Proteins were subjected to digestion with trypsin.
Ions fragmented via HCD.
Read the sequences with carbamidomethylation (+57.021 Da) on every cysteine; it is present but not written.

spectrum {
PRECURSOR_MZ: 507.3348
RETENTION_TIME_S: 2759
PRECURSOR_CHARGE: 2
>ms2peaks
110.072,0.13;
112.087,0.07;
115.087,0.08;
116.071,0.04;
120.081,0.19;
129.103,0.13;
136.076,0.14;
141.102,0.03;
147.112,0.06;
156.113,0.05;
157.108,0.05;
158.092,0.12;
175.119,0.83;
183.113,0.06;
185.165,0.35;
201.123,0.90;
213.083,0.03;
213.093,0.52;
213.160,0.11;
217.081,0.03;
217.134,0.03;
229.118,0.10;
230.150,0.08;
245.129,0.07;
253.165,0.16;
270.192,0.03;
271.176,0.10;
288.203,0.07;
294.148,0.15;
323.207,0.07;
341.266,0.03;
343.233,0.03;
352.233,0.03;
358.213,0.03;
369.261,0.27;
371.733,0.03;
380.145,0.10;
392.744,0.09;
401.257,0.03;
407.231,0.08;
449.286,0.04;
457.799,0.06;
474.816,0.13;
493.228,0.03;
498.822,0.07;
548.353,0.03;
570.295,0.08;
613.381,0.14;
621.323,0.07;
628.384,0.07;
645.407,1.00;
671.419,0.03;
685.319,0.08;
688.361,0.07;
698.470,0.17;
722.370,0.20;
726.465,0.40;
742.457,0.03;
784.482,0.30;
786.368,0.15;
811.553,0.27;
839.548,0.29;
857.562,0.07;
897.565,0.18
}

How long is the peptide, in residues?
It has 8 residues.

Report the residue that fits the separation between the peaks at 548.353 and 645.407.
The gap equals 97.054 and corresponds to proline (P), which has a residue mass of 97.053.

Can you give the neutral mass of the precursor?
Using (m/z − 1.00728) × 2, the mass is 1012.655 Da.

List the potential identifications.
VLRPFLLR, probability 95%

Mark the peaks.
y5 645.407
y1 175.119
b6 726.465
a2 185.165
y6-NH3 784.482
b7 839.548
a7 811.553
b3 369.261
imm(F) 120.081
y7-NH3 897.565
a6 698.470
b5 613.381
y1-NH3 158.092
b2 213.160
y2-NH3 271.176
y6-NH3²⁺ 392.744
y2 288.203
parent-NH3²⁺ 498.822
y5-NH3 628.384
imm(R-NH3) 112.087
y5²⁺ 323.207
internal-PF 245.129
y7²⁺ 457.799
y1-H2O 157.108
b4-NH3 449.286
b3-NH3 352.233
internal-PFL 358.213
y6²⁺ 401.257
y4 548.353
a3 341.266
y2-H2O 270.192
internal-PF-CO 217.134

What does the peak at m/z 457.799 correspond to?
The ion y7²⁺ gives the peak at m/z 457.799; it corresponds to the last 7 residues (LRPFLLR), charge 2+.